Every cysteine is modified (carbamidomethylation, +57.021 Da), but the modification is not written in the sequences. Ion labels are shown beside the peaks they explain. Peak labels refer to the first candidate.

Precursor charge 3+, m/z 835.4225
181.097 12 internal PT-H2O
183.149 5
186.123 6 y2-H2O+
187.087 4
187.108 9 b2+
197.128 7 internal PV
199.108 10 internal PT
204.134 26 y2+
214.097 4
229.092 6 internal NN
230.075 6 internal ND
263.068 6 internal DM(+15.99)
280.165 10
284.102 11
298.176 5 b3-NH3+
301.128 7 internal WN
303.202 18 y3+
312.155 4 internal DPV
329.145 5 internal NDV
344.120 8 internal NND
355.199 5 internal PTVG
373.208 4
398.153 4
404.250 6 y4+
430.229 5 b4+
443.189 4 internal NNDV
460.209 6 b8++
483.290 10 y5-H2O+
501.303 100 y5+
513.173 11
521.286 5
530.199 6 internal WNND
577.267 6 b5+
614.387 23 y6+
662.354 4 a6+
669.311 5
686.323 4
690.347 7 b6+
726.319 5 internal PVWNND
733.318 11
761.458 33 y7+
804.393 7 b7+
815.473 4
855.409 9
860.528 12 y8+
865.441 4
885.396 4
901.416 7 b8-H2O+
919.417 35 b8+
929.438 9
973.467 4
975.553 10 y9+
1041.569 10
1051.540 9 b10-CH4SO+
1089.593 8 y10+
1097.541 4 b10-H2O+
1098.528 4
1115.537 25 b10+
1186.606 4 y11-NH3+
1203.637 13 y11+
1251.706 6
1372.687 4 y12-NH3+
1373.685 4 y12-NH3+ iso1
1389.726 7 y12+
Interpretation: SVKDM(+15.99)INDPVWNNDVFLPTVGK (prob. 0.99)
PTMs: oxidation on M5; Elemental formula: C112H174N28O35S; Backbone bonds with an ion: 17 of 21; Source protein: Malate dehydrogenase (mdh, Q1LKG0); Protein positions: 205-226; Precursor neutral mass: 2503.246 Da; Order not shown by the fragments: S1-V2, K3-D4, P9-V10, G21-K22

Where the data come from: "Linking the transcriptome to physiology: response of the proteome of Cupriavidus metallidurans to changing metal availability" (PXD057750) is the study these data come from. Derived from Cupriavidus metallidurans CH34. Sample conditions: medium: Tris-buffered mineral salt medium with sodium gluconate. Digest: trypsin. Fragmentation: HCD; instrument: Orbitrap Exploris 480.